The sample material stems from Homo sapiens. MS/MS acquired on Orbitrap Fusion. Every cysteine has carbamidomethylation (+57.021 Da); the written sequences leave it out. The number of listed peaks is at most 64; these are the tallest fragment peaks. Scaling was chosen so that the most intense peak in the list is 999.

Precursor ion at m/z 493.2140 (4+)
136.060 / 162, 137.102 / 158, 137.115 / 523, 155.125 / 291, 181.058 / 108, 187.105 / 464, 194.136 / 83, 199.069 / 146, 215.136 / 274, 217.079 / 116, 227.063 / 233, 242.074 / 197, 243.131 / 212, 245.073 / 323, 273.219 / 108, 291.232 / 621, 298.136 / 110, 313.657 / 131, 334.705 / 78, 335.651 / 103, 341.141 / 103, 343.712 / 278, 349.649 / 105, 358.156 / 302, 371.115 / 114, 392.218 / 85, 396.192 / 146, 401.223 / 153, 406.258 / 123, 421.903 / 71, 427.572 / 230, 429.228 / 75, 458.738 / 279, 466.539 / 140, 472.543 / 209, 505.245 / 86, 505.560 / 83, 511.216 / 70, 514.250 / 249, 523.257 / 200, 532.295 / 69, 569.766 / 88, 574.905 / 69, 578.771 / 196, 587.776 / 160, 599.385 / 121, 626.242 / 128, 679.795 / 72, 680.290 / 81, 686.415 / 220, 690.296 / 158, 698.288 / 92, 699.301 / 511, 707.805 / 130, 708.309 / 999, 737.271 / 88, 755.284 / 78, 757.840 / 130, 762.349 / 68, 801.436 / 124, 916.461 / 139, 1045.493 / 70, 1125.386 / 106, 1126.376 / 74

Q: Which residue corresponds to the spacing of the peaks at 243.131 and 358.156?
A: The difference is 115.025, which corresponds to aspartate (D), residue mass 115.027.

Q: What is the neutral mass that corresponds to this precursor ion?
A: Subtract 1.00728 from the m/z and multiply the result by 4: 1968.827 Da.

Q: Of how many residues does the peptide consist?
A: The peptide is 17 residues long.

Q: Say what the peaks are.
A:
* 155.125 = y1 +K(+8)
* 291.232 = y2 +K(+8)
* 406.258 = y3 +D
* 599.385 = y5 +GK(+8)
* 686.415 = y6 +S
* 343.712 = y6++
* 801.436 = y7 +D
* 401.223 = y7++
* 916.461 = y8 +D
* 458.738 = y8++
* 523.257 = y9++ +E
* 587.776 = y10++ +E
* 243.131 = b2 +IE
* 358.156 = b3 +D
* 137.115 = y1-H2O
* 273.219 = y2-H2O
* 334.705 = y6-H2O++
* 392.218 = y7-H2O++
* 578.771 = y10-H2O++
* 679.795 = y12-H3PO4++
* 708.309 = y13-H3PO4++
* 757.840 = y14-H3PO4++
* 698.288 = b7-H3PO4
* 215.136 = a2
* 194.136 = GK(+8) internal
* 217.079 = ED-CO internal
* 227.063 = ED-H2O internal
* 245.073 = ED internal
* 396.192 = DSGK(+8) internal
* 680.290 = y12-H3PO4++ M+1

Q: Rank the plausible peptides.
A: IEDVGS(ph)DEEDDSGK(+8)DK(+8)K(+8) (0.99)

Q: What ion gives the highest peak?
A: Ion: y13-H3PO4++. m/z: 708.309. Corresponds to the last 13 residues (GSDEEDDSGKDKK), charge 2+ after loss of phosphoric acid.